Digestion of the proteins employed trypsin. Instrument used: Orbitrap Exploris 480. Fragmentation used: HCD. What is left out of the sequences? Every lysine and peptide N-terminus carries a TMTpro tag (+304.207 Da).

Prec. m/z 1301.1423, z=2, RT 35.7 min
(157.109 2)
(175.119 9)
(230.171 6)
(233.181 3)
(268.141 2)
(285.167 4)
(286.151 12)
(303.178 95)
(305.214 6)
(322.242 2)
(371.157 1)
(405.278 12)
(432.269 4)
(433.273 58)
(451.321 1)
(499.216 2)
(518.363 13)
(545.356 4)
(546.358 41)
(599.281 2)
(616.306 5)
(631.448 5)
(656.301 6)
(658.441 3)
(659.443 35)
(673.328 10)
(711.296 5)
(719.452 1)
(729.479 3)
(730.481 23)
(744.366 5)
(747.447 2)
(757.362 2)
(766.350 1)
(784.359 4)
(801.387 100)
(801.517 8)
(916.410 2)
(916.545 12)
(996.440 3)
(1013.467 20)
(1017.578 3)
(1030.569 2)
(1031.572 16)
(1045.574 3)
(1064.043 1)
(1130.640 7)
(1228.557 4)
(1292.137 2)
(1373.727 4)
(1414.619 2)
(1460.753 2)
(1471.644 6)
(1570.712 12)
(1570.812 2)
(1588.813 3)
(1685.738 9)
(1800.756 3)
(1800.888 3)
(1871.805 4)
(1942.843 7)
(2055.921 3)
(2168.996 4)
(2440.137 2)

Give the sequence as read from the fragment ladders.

In neutral form, the 2+ precursor at m/z 1301.1423 has a mass of 2600.270 Da.

y ladder as read from the C-terminus, with water plus a proton (19.018) as the base:
y1 175.119: +156.101 = R
y2 303.178: +128.059 = Q
y ion 616.306: +313.128 = an unassigned stretch
y ion 673.328: +57.022 = G
y ion 744.366: +71.038 = A
y ion 801.387: +57.021 = G
y ion 916.410: +115.023 = D
y ion 1013.467: +97.057 = P
y ion 1228.557: +215.090 = possibly N + T, or Q + S (order not shown)
y ion 1414.619: +186.062 = possibly W, or A + D, or E + G (order not shown)
y ion 1471.644: +57.025 = G
y ion 1570.712: +99.068 = V
y ion 1685.738: +115.026 = D
y ion 1800.756: +115.018 = D
y ion 1871.805: +71.049 = A
y ion 1942.843: +71.038 = A
y ion 2055.921: +113.078 = L/I
y ion 2168.996: +113.075 = L/I
Beyond the last y ion, up to the whole peptide (MH+): 432.28 = Q with the terminal +304.21

b series, read from the N-terminus, beginning at a proton (1.007):
b1 433.273: +432.266 = Q with the terminal +304.21
b2 546.358: +113.085 = L/I
b3 659.443: +113.085 = L/I
b4 730.481: +71.038 = A
b5 801.517: +71.036 = A
b6 916.545: +115.028 = D
b7 1031.572: +115.027 = D
b8 1130.640: +99.068 = V
b ion 1373.727: +243.087 = possibly D + Q, or E + N, or G + W (order not shown)
b ion 1460.753: +87.026 = S
b ion 1588.813: +128.060 = Q
b ion 1800.888: +212.075 = possibly D + P (order not shown)

Together the steps give QLLAADDVG<186.062>SQPDGAG<313.128>QR, with each open stretch written as its mass. L is written for L/I.

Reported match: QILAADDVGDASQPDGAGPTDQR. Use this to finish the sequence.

The gap of 186.062 is DA, calculated 186.064.
The gap of 313.128 is PTD, calculated 313.127.
Whole peptide: calculated 2600.264 Da, measured 2600.270.

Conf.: 0.99
Marked peaks:
| m/z | ion |
|---|---|
| 175.119 | y1 |
| 303.178 | y2 |
| 616.306 | y5 |
| 673.328 | y6 |
| 744.366 | y7 |
| 801.387 | y8 |
| 916.410 | y9 |
| 1013.467 | y10 |
| 1228.557 | y12 |
| 1414.619 | y14 |
| 1471.644 | y15 |
| 1570.712 | y16 |
| 1685.738 | y17 |
| 1800.756 | y18 |
| 1871.805 | y19 |
| 1942.843 | y20 |
| 2055.921 | y21 |
| 2168.996 | y22 |
| 433.273 | b1 |
| 546.358 | b2 |
| 659.443 | b3 |
| 730.481 | b4 |
| 801.517 | b5 |
| 916.545 | b6 |
| 1031.572 | b7 |
| 1130.640 | b8 |
| 1373.727 | b11 |
| 1460.753 | b12 |
| 1588.813 | b13 |
| 1800.888 | b15 |
| 157.109 | y1-H2O |
| 285.167 | y2-H2O |
| 286.151 | y2-NH3 |
| 599.281 | y5-NH3 |
| 656.301 | y6-NH3 |
| 784.359 | y8-NH3 |
| 996.440 | y10-NH3 |
| 1570.812 | b13-H2O |
| 405.278 | a1 |
| 518.363 | a2 |
| 631.448 | a3 |
| 1292.137 | precursor-H2O^2 |
| 371.157 | internal GPTD |
| 305.214 | tag ion |